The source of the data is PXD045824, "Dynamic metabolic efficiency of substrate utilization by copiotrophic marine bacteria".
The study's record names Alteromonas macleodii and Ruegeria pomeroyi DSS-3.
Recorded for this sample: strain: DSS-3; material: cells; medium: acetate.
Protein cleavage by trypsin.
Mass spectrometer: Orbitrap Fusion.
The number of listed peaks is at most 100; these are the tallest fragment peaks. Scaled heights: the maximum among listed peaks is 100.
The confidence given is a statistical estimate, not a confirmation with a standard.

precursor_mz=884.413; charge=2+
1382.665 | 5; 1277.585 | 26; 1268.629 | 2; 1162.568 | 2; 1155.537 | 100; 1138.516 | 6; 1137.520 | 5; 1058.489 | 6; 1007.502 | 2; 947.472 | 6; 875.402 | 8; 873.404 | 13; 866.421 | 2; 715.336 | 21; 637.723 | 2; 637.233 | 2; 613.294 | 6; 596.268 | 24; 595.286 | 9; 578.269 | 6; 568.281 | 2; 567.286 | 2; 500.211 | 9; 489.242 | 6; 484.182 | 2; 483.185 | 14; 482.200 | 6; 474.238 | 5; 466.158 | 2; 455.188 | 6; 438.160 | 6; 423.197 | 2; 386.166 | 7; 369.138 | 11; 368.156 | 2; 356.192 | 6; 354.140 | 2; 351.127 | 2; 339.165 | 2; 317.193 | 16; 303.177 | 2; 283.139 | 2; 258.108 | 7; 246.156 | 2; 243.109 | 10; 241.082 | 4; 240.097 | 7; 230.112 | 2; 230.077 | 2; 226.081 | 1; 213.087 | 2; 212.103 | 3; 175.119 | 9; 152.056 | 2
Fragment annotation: 175.119 is y1+ +R; 246.156 is y2+ +A; 317.193 is y3+ +A; 489.242 is y5+ +GD; 715.336 is y7+ +PE; 873.404 is y9+ +GT; 1058.489 is y11+ +GQ; 1155.537 is y12+ +P; 578.269 is y12++; 1268.629 is y13+ +L; 1382.665 is y14+ +N; 258.108 is b2+ +QE; 386.166 is b3+ +Q; 500.211 is b4+ +N; 613.294 is b5+ +L; 1137.520 is y12-H2O+; 1138.516 is y12-NH3+; 240.097 is b2-H2O+; 241.082 is b2-NH3+; 368.156 is b3-H2O+; 369.138 is b3-NH3+; 482.200 is b4-H2O+; 483.185 is b4-NH3+; 595.286 is b5-H2O+; 596.268 is b5-NH3+; 230.112 is a2+; 243.109 is internal QN; 283.139 is internal PGQ; 356.192 is internal QNL
What it could be:
1. QEQNLPGQGTPEGDAAR: 0.99
Theoretical neutral mass: 1766.8184 Da
Cleavages seen: 11 of 16
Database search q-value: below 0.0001
Protein's organism: Ruegeria pomeroyi
Precursor neutral mass: 1766.811 Da
Order taken from the database: Q1-E2, G7-Q8, G9-T10, P11-E12, G13-D14